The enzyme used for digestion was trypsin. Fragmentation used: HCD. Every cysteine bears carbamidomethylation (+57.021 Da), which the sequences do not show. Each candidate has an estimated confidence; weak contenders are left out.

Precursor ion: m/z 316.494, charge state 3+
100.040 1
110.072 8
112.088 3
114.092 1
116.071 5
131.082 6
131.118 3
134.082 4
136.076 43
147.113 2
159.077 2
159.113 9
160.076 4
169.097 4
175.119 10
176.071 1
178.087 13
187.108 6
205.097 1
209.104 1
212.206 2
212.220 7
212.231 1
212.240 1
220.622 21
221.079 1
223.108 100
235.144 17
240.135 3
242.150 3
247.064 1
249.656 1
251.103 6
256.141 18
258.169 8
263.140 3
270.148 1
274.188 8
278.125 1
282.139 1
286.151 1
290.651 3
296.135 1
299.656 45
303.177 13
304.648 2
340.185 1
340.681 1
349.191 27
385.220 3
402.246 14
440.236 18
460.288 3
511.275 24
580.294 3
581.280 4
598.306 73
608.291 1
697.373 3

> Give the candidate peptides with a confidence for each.
SYVSAHQR (0.99)

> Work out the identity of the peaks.
175.119 -> y(1), 303.177 -> y(2), 440.236 -> y(3), 220.622 -> y(3) 2+, 511.275 -> y(4), 256.141 -> y(4) 2+, 598.306 -> y(5), 299.656 -> y(5) 2+, 697.373 -> y(6), 349.191 -> y(6) 2+, 251.103 -> b(2), 286.151 -> y(2)-NH3, 580.294 -> y(5)-H2O, 581.280 -> y(5)-NH3, 290.651 -> y(5)-H2O 2+, 340.185 -> y(6)-H2O 2+, 340.681 -> y(6)-NH3 2+, 223.108 -> a(2), 131.082 -> internal-SA-CO, 159.077 -> internal-SA, 159.113 -> internal-VS-CO, 169.097 -> internal-VS-H2O, 187.108 -> internal-VS, 209.104 -> internal-AH, 235.144 -> internal-YV-CO, 263.140 -> internal-YV, 278.125 -> internal-SAH-H2O, 296.135 -> internal-SAH, 110.072 -> imm. H, 112.088 -> imm. R-NH3, 136.076 -> imm. Y